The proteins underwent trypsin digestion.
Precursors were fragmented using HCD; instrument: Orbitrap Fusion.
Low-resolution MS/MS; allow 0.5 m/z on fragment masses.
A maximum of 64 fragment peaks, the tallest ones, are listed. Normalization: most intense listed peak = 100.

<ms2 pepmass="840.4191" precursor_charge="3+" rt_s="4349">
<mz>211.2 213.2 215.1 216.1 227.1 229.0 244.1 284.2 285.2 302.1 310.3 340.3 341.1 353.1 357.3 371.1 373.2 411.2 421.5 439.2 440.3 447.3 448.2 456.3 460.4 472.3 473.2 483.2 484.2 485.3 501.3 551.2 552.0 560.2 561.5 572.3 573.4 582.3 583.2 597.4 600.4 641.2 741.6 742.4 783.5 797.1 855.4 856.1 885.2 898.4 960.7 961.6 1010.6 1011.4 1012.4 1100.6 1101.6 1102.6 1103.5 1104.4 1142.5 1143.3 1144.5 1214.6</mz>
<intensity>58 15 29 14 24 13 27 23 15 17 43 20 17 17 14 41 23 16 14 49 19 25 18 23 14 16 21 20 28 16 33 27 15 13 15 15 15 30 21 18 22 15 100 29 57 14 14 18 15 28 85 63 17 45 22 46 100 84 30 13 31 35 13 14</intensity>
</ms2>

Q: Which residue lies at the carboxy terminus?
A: Arginine (R).

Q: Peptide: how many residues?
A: Peptide length = 23 residues.

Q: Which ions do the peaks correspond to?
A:
mz,ion
460.4,y4
597.4,y5 +H
783.5,y7 +GE
898.4,y8 +D
1011.4,y9 +L
1142.5,y10 +M
741.6,y13++ +PEI
855.4,y15++ +VE
960.7,y17++ +PI
244.1,b2 +QD
501.3,b5 +SGL
600.4,b6 +V
227.1,b2-NH3
371.1,b4-NH3
483.2,b5-H2O
484.2,b5-NH3
582.3,b6-H2O
473.2,a5
1012.4,y9 iso1

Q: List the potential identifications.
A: QDSGLVPIVEPEIMLDGEHGIDR (very strong)

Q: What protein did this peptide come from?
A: Fructose-bisphosphate aldolase 1, chloroplastic (FBA1, Q9SJU4), residues 217 to 239 (shared; other genes: 1).

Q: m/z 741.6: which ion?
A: The signal at m/z 741.6 is annotated y13++: the last 13 residues (PEIMLDGEHGIDR), charge 2+.

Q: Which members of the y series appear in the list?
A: y4, y5, y7, y8, y9, y10, y13, y15 and y17.